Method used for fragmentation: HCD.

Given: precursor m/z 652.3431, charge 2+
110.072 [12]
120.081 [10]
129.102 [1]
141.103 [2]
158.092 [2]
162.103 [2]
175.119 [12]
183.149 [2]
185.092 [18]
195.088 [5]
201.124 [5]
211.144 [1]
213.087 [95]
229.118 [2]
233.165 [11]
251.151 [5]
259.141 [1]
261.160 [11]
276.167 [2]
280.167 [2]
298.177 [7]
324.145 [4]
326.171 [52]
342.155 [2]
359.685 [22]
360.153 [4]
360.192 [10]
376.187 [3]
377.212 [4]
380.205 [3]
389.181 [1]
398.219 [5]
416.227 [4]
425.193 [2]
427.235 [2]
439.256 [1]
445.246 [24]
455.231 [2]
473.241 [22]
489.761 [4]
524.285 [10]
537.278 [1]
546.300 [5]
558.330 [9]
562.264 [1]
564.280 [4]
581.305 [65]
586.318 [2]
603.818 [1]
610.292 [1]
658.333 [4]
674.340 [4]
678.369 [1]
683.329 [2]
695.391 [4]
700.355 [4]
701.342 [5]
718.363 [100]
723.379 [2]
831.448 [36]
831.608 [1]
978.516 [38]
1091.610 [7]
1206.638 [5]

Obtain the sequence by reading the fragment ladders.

Taking the precursor at m/z 652.3431 with its charge of 2+, we get a neutral mass of 1302.672 Da.

Reading from the C-terminal end, the y series starts at water plus a proton (19.018):
y1 175.119: +156.101 = R
y2 276.167: +101.048 = T
y3 377.212: +101.045 = T
y4 524.285: +147.073 = F
y5 581.305: +57.020 = G
y6 718.363: +137.058 = H
y7 831.448: +113.085 = L/I
y8 978.516: +147.068 = F
y10 1206.638: +228.122 = a gap that fits D + L/I, or E + V (order open)
MH+ minus the last y ion: 97.04 = P

Reading from the N-terminal end, the b series starts at a proton (1.007):
b2 213.087: +212.080 = a gap that fits D + P (order open)
b3 326.171: +113.084 = L/I
b4 473.241: +147.070 = F
b5 586.318: +113.077 = L/I
b6 723.379: +137.061 = H

From b 213.087, y 1206.638 and the neutral mass: 115.04 = D

The assignment is PDIFIHGFTTR, and calculation gives its mass as 1302.672 Da. The masses do not tell L from I, so that choice is not read from the ladders.

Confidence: very strong
Interpreted peaks:
m/z 110.072: immonium H
m/z 120.081: immonium F
m/z 158.092: y1-NH3
m/z 175.119: y1
m/z 185.092: a2
m/z 195.088: internal-HG
m/z 201.124: internal-DI-CO
m/z 213.087: b2
m/z 229.118: internal-DI
m/z 233.165: internal-IF-CO
m/z 251.151: internal-IH
m/z 259.141: y2-NH3
m/z 261.160: internal-IF
m/z 276.167: y2
m/z 298.177: a3
m/z 326.171: b3
m/z 342.155: internal-HGF
m/z 359.685: y6 2+
m/z 360.192: y3-NH3
m/z 376.187: internal-DIF
m/z 377.212: y3
m/z 398.219: internal-FIH
m/z 416.227: y7 2+
m/z 445.246: a4
m/z 455.231: b4-H2O
m/z 473.241: b4
m/z 489.761: y8 2+
m/z 524.285: y4
m/z 546.300: y9 2+
m/z 558.330: a5
m/z 564.280: y5-NH3
m/z 581.305: y5
m/z 586.318: b5
m/z 603.818: y10 2+
m/z 695.391: a6
m/z 700.355: y6-H2O
m/z 701.342: y6-NH3
m/z 718.363: y6
m/z 723.379: b6
m/z 831.448: y7
m/z 978.516: y8
m/z 1206.638: y10